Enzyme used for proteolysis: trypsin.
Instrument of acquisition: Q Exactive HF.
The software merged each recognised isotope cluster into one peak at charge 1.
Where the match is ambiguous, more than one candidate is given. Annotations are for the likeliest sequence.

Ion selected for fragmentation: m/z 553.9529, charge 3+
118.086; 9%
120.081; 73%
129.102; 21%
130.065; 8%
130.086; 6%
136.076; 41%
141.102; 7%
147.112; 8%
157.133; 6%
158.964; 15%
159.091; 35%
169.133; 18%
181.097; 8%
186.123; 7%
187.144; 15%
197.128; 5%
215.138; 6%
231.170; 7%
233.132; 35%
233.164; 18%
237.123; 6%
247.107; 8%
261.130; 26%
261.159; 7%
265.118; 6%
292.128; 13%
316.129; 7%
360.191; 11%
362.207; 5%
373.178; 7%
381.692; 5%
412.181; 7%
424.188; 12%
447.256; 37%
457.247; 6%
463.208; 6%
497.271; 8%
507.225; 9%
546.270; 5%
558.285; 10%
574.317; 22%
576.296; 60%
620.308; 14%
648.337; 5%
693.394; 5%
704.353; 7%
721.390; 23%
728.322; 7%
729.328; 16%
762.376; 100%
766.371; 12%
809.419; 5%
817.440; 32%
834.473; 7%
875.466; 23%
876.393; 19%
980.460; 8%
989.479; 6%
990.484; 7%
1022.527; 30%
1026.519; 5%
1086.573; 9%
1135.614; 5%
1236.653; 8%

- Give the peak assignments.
  * 147.11 = y1 +K
* 447.26 = y4 +GKD
* 576.30 = y5 +E
* 762.38 = y6 +W
* 381.69 = y6^2+
* 875.47 = y7 +I
* 1022.53 = y8 +F
* 1135.61 = y9 +I
* 1236.65 = y10 +T
* 261.13 = b2 +M[Oxidation]L
* 424.19 = b3 +Y
* 129.10 = y1-18
* 130.09 = y1-17
* 558.29 = y5-18
* 373.18 = y6-17^2+
* 197.13 = b2-64
* 360.19 = b3-64
* 507.23 = b4-18
* 574.32 = b5-64
* 620.31 = b5-18
* 721.39 = b6-64
* 834.47 = b7-64
* 233.13 = a2
* 186.12 = int GK
* 187.14 = int TI-28
* 215.14 = int TI
* 233.16 = int IF-28
* 237.12 = int YT-28
* 247.11 = int YT-18
* 261.16 = int IF
* 265.12 = int YT
* 316.13 = int WE
* 362.21 = int TIF
* 120.08 = immonium F
* 136.08 = immonium Y
* 159.09 = immonium W

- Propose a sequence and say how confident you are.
  M[Oxidation]LYTIFIWEGKDK
Estimated confidence: 99%

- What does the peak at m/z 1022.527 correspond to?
  m/z 1022.527 is y8: the last 8 residues (FIWEGKDK), charge 1+.

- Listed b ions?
  b2 and b3.

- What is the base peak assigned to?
  The peak at m/z 762.376 is the ion y6, which here means the last 6 residues (WEGKDK), charge 1+.

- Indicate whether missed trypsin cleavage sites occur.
  It contains 1, located after K11.